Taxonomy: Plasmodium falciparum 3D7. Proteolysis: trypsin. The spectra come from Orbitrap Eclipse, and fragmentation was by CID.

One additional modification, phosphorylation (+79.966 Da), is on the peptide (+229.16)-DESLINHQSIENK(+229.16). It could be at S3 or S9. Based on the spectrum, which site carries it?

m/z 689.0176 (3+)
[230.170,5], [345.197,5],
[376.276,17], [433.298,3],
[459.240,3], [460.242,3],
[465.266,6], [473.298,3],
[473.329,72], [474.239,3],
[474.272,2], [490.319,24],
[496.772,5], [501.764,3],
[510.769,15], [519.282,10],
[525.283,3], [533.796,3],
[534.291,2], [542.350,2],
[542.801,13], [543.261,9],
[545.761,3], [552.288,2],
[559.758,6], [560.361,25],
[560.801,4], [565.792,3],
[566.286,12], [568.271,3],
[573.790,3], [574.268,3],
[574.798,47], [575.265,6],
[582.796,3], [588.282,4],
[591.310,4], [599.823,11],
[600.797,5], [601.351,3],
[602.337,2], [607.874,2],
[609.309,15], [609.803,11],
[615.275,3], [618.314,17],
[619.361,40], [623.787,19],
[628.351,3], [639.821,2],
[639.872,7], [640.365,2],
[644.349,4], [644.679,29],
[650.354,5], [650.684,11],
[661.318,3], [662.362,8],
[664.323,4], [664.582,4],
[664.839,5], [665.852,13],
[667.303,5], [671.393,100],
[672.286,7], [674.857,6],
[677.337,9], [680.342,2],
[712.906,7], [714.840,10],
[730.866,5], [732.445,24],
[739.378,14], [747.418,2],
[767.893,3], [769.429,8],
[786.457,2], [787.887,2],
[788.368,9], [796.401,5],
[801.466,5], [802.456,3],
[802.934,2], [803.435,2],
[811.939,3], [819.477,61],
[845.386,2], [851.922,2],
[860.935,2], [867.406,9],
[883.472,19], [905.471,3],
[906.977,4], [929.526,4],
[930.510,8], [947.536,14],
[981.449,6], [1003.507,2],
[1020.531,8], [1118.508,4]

Ion(s) b8++ at 623.787, y5 at 819.477 and y6 at 947.536: match for S3, no match for S9. The site is S3: (+229.16)-DES(+79.97)LINHQSIENK(+229.16).

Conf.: 99%
Peaks accounted for: 819.477 y5, 574.798 b8-H3PO4++, 619.361 y3, 732.445 y4, 490.319 y2, 623.787 b8++, 883.472 b6-H3PO4, 618.314 b9-H3PO4++, 376.276 y1, 510.769 b7-H3PO4++, 739.378 b11-H3PO4++, 947.536 y6, 542.801 y7++, 599.823 y8++, 714.840 b10-H2O++, 867.406 b5, 788.368 b11++, 543.261 b3-H3PO4, 769.429 b5-H3PO4, 1020.531 b7-H3PO4, 930.510 y6-NH3, 712.906 y10++, 465.266 y6-H2O++, 559.758 b7++, 981.449 b6, 674.857 b10-H3PO4++, 667.303 b9++, 801.466 y5-H2O, 230.170 whole tag, 796.401 y11++, 345.197 b1, 1118.508 b7, 591.310 y8-NH3++, 929.526 y6-H2O, 601.351 y3-H2O, 802.456 y5-NH3, 811.939 y12-H3PO4++, 533.796 y7-H2O++, 615.275 b8-NH3++, 474.239 b2, 860.935 y12++, 602.337 y3-NH3, 787.887 y11-NH3++, 845.386 b12++, 474.272 y6++, 747.418 y11-H3PO4++, 534.291 y7-NH3++, 851.922 y12-H2O++